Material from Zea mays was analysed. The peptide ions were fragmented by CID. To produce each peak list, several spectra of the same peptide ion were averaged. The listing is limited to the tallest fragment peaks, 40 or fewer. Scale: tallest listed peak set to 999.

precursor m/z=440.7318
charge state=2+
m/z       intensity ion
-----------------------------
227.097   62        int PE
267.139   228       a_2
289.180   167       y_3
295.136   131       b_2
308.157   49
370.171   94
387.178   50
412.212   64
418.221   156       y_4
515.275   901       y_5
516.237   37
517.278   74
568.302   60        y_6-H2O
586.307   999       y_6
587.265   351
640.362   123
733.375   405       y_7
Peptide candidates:
#1 FFAPEAAK, 99%
Mods: none
Molecular formula: C43H61N9O11
Theoretical neutral mass: 879.4491 Da
Intensity explained: 79%
Stretches of unproven order: A6-K8